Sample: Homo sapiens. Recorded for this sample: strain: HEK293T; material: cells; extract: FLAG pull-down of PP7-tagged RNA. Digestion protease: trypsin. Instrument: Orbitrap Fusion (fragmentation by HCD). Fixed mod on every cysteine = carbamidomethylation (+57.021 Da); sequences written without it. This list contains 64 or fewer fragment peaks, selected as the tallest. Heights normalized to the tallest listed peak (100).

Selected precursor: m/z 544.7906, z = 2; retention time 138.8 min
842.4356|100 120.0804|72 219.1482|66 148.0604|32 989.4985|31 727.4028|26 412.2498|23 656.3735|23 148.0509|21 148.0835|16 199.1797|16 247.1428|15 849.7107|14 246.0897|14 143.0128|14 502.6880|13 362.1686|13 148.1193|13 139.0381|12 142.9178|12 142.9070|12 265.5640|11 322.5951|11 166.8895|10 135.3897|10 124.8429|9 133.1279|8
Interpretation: VFDAIMNFK[+4.0251]
Reliability: 99%
Elemental formula: C51H73[2H]4N11O13S; Mass error: -0.7 ppm; Explained intensity: 63%; Cleavages seen: 5 of 8; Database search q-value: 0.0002
Explained peaks: y7 (842.4356); immonium F (120.0804); a2 (219.1482); y8 (989.4985); y6 (727.4028); y3 (412.2498); y5 (656.3735); b2 (247.1428); MN internal (246.0897); b3 (362.1686); y1-H2O (133.1279)